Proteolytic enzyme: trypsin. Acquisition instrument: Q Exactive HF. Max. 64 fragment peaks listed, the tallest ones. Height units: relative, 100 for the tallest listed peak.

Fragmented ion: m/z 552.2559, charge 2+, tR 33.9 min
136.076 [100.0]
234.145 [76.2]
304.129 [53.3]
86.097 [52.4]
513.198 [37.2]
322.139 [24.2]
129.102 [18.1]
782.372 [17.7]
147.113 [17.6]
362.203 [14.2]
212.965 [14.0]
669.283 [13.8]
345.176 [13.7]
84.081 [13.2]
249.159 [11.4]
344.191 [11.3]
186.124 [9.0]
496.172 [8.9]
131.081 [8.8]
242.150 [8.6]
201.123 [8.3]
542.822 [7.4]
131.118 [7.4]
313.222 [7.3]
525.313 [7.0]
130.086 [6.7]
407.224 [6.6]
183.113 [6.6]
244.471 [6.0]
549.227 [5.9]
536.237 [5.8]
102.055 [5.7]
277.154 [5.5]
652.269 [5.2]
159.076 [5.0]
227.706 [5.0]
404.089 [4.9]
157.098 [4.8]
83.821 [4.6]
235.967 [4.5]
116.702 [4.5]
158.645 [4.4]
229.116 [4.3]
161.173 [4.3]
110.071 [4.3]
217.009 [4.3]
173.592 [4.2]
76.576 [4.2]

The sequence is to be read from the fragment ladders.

The 2+ precursor ion, m/z 552.2559, has neutral mass 1102.497 Da.

y series (read from the C-terminus; start 19.018, water plus a proton):
y1 147.113: +128.095 = K
y2 234.145: +87.032 = S
y3 362.203: +128.058 = Q
y4 513.198: +150.995 = C(+47.98)
y ion 669.283: +156.085 = a gap that may be R, or G + V (this step gives no order)
y ion 782.372: +113.089 = L/I
MH+ exceeds the last y ion by 321.13, corresponding to a gap that may be C(+71.04) + F (this step gives no order)

The b ladder begins at 1.007 (a proton) and is read from the N-terminus:
b2 159.076: +158.069 = a gap that may be A + S, or G + T (this step gives no order)
b3 322.139: +163.063 = Y

Together the steps give [158.069 Da]YL[156.085 Da]C[Trioxidation]QSK, with each open stretch written as its mass. L stands for leucine or isoleucine, which have the same mass.

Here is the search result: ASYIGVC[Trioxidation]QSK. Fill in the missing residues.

The gap of 158.069 is AS, calculated 158.069.
The gap of 156.085 is GV, calculated 156.090.
Calculated mass 1102.496 Da; observed 1102.497 Da.

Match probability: 90%
Identified fragments: imm. K-NH3 = 84.081, imm. L/I = 86.097, y1-H2O = 129.102, y1-NH3 = 130.086, a2 = 131.081, imm. Y = 136.076, y1 = 147.113, int(GV) = 157.098, b2 = 159.076, y2 = 234.145, int(YI-CO) = 249.159, int(YI) = 277.154, b3-H2O = 304.129, b3 = 322.139, y3-H2O = 344.191, y3-NH3 = 345.176, y3 = 362.203, y4-NH3 = 496.172, y4 = 513.198, y6 = 669.283, y7 = 782.372